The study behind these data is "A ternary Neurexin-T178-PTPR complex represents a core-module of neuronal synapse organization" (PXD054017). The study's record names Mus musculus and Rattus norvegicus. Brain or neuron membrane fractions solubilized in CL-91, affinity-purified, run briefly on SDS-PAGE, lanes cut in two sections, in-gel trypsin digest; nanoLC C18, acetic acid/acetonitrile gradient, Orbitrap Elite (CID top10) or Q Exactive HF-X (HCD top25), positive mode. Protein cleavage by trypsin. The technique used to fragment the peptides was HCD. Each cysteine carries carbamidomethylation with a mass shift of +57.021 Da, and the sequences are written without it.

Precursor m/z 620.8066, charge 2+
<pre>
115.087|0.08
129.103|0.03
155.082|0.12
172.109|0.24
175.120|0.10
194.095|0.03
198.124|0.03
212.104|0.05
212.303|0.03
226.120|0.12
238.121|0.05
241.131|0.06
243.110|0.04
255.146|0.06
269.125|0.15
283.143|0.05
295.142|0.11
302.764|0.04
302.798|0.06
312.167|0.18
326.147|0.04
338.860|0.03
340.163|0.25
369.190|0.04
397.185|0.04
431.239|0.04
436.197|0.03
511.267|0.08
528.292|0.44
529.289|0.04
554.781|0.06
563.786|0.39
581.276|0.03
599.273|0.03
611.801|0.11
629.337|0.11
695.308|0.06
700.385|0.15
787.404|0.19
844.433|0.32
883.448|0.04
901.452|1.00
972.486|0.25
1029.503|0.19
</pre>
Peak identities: 155.082 is internal GP, 175.120 is y1, 194.095 is b3-H2O, 212.104 is b3, 226.120 is internal PGA, 241.131 is a4, 243.110 is internal GAGG, 269.125 is b4, 283.143 is internal GPGA, 312.167 is a5, 340.163 is b5, 369.190 is a6, 397.185 is b6, 431.239 is y4, 436.197 is b7-H2O, 511.267 is y5-NH3, 528.292 is y5, 554.781 is y13-H2O^2, 563.786 is y13^2, 611.801 is parent-H2O^2, 629.337 is y6, 695.308 is b10-H2O, 787.404 is y8, 844.433 is y9, 883.448 is y10-H2O, 901.452 is y10, 972.486 is y11, 1029.503 is y12
First choice: GGPGAGGSATPGAQR, very high, 99%
Mods: none | Chemical formula: C49H81N19O19 | Theoretical neutral mass: 1239.5956 Da | Mass error: +2.4 ppm | Matched intensity: 81% | Measured neutral mass: 1239.599 Da | Order taken from the database: S8-A9, G12-Q14